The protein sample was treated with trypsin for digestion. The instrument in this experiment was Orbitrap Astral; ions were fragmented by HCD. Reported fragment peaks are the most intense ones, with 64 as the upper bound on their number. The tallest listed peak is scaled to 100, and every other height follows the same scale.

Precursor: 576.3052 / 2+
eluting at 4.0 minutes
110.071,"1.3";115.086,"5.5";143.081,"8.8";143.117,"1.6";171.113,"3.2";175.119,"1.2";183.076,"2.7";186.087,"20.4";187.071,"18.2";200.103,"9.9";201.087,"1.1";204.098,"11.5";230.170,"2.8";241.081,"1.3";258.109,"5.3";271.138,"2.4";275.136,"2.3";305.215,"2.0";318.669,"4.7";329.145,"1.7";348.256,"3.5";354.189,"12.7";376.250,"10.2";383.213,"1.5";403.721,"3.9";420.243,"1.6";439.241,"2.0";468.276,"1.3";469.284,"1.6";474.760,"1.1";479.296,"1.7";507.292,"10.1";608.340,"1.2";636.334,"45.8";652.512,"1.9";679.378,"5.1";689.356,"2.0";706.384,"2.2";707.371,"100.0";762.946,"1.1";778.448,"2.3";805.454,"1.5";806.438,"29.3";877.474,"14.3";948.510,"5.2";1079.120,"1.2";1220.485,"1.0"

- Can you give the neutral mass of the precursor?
  1150.596 Da, from (m/z − 1.00728) × 2.

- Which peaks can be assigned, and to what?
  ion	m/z
y2 +QG	204.10
y3 +A	275.14
b1 +(+304.21)-A	376.25
b2 +M	507.29
b3 +E	636.33
b4 +A	707.37
b5 +V	806.44
b6 +A	877.47
b7 +A	948.51
y2-H2O	186.09
y2-NH3	187.07
y3-NH3	258.11
y4-NH3	329.15
b4-H2O	689.36
a1	348.26
a2	479.30
a3	608.34
a4	679.38
a5	778.45
internal-AA-CO	115.09
internal-AA	143.08
internal-AV-CO	143.12
internal-AV	171.11
internal-EA-H2O	183.08
internal-AQ	200.10
internal-EA	201.09
internal-AAQ	271.14
tag ion	305.22

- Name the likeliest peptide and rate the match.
  (+304.21)-AMEAVAAQG
Confidence: 99%

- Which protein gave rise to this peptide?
  Phosphoglycerate mutase 2 (PGAM2, P15259), residues 242 to 250; number of other genes with the same peptide: 1.

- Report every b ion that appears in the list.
  b1, b2, b3, b4, b5, b6 and b7.